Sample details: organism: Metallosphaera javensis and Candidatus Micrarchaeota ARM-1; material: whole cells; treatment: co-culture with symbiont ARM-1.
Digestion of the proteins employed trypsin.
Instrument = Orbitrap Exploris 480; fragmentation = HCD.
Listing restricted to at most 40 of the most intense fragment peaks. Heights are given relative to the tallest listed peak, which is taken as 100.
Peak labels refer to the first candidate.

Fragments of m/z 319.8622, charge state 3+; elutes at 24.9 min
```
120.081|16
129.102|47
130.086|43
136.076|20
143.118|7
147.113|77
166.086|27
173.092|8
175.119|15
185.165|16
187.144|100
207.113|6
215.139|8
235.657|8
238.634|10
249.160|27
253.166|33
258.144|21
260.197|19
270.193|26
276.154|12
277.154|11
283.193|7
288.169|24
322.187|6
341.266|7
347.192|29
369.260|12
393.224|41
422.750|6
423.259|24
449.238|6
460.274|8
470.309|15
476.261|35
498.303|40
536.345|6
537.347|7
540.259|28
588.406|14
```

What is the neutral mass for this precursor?
Applying (m/z − 1.00728) × 3 yields 956.565 Da.

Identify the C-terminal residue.
Lysine (K).

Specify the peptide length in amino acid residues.
Peptide length = 9 residues.

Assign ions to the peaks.
| m/z | ion |
|---|---|
| 129.102 | y1-H2O |
| 130.086 | y1-NH3 |
| 147.113 | y1 |
| 258.144 | y2-H2O |
| 276.154 | y2 |
| 347.192 | y3 |
| 460.274 | y4 |
| 470.309 | a5 |
| 498.303 | b5 |

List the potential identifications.
KLANAIAEK (very strong, 99%)

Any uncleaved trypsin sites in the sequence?
1 skipped, after K1.

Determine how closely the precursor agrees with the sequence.
Theoretical m/z = 319.8624, thus error = -0.7 ppm.

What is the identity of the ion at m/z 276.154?
The annotation at m/z 276.154 is y2, which stands for the last 2 residues (EK), charge 1+.